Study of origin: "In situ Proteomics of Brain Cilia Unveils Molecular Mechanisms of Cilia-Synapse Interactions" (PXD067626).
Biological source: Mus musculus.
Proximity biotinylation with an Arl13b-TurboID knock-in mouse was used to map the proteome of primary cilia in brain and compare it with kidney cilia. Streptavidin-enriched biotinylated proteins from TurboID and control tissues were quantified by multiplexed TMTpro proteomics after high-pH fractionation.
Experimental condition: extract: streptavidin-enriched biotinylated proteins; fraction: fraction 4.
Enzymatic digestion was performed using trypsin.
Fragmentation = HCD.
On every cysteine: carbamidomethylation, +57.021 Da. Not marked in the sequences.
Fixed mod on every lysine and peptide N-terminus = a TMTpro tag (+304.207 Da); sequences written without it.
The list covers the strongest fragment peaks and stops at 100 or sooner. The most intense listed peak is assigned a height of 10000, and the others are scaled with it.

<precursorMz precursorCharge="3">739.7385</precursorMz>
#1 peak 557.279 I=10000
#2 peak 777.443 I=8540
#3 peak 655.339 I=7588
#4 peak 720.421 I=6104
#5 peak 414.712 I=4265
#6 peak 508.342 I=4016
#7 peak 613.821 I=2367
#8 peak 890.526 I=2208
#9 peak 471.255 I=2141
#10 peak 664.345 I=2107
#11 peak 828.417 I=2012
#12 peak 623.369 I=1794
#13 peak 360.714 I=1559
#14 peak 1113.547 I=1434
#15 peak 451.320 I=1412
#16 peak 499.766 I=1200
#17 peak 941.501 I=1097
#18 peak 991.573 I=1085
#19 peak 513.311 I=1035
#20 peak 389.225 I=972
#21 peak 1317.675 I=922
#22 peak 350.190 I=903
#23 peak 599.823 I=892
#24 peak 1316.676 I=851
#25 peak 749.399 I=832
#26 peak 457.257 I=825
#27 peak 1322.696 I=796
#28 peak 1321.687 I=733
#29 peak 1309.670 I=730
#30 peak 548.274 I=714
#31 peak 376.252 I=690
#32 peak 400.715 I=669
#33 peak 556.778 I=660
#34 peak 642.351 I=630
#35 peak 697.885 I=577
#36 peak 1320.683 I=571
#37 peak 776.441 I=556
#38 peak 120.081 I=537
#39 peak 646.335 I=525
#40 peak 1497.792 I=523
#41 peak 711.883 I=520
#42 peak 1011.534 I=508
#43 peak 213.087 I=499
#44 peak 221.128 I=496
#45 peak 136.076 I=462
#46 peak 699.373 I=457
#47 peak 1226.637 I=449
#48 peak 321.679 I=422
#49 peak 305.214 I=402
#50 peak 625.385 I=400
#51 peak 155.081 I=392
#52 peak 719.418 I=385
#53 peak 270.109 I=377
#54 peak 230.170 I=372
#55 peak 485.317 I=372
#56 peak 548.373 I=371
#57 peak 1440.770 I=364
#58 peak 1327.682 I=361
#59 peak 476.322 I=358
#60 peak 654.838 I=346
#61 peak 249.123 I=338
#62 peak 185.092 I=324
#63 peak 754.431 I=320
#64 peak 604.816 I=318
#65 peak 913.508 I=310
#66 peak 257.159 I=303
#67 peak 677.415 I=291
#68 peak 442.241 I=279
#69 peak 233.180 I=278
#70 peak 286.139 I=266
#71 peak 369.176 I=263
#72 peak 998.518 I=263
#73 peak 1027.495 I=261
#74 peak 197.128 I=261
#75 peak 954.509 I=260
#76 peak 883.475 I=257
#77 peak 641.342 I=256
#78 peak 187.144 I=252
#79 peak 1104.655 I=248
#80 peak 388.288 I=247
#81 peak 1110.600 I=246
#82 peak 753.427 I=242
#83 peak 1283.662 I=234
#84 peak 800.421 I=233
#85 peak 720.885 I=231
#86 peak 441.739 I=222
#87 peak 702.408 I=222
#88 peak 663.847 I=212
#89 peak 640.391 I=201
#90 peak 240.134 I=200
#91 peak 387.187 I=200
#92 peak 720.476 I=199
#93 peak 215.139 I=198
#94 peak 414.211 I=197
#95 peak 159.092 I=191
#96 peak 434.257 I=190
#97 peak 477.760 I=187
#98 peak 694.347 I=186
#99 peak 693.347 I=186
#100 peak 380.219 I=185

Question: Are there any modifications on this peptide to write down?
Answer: Nope.

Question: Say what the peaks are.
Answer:
- int GP, 155.08
- int PD-CO, 185.09
- int LT-CO, 187.14
- int LT-H2O, 197.13
- int PD, 213.09
- int LT, 215.14
- b2 2+, 257.16
- int GPD, 270.11
- int IGD, 286.14
- tag ion, 305.21
- b3 2+, 321.68
- b4 2+, 350.19
- y4 2+, 360.71
- b1, 376.25
- y5-H2O 2+, 380.22
- int GDLT, 387.19
- y5 2+, 389.23
- b5 2+, 414.71
- y1, 451.32
- b6 2+, 471.26
- a2, 485.32
- b7 2+, 499.77
- y2, 508.34
- b2, 513.31
- b8-H2O 2+, 548.27
- b8 2+, 557.28
- b9-H2O 2+, 604.82
- b9 2+, 613.82
- y3, 623.37
- b3, 642.35
- b10-H2O 2+, 655.34
- b10 2+, 664.35
- b4, 699.37
- y4-H2O, 702.41
- b11-H2O 2+, 711.88
- y4, 720.42
- b11 2+, 720.89
- b12 2+, 749.40
- y5, 777.44
- a5, 800.42
- b5, 828.42
- y6, 890.53
- a6, 913.51
- b6, 941.50
- y7, 991.57
- b7, 998.52
- y8, 1104.66
- b8, 1113.55
- b9, 1226.64
- b10-H2O, 1309.67
- b10, 1327.68
- b11, 1440.77
- b12, 1497.79

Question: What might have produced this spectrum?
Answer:
- AHEGEIGDLTLGPDGK (prob. 99%)

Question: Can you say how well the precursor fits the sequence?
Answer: Since the calculated m/z is 739.7384, the error works out to +0.1 ppm.

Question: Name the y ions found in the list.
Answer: y1, y2, y3, y4, y5, y6, y7 and y8.

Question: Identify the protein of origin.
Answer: Guanine nucleotide-exchange factor SEC12 (Preb, Q9WUQ2), residues 194 to 209.

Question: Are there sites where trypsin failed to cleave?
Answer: Count: 0.